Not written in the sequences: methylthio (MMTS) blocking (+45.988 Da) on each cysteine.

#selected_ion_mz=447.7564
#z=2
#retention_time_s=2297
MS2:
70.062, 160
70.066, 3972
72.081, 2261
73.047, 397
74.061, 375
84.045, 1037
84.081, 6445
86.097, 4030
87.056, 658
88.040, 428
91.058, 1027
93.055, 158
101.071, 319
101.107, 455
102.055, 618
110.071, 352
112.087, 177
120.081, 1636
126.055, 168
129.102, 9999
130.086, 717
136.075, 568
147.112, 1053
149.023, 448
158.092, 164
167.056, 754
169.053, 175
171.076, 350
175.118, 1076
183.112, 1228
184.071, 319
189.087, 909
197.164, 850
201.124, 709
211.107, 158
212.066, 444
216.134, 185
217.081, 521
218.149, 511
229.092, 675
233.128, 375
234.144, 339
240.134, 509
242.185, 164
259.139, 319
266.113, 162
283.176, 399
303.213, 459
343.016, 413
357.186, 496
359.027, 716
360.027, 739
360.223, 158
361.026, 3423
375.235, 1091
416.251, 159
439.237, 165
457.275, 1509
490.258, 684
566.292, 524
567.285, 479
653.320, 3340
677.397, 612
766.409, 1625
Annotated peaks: 175.118 [y1 +R]; 375.235 [y3 +VT]; 490.258 [y4 +D]; 653.320 [y5 +Y]; 766.409 [y6 +I]; 242.185 [b2 +KI]; 158.092 [y1-NH3]; 259.139 [y2-NH3]; 101.107 [a1]; 439.237 [precursor-NH3++]; 72.081 [imm V]; 74.061 [imm T]; 84.081 [imm K-NH3]; 86.097 [imm L/I]; 88.040 [imm D]; 112.087 [imm R-NH3]; 136.075 [imm Y]
Interpretation: KIYDVTR - near certain
Molecular formula: C40H67N11O12 | Explained intensity: 36% | Bonds covered: 5 of 6 | Protein match: Ceramide very long chain fatty acid hydroxylase SCS7 (SCS7, Q03529) | Species: Saccharomyces cerevisiae | Precursor neutral mass: 893.498 Da

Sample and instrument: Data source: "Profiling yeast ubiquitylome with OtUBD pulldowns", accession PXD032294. The sample was taken from Saccharomyces cerevisiae. Recorded for this sample: material: whole cell lysate, affinity pulldown eluate; medium: YPD; time: mid-exponential phase. Enzymatic digestion was performed using trypsin. For these measurements the instrument was Q Exactive.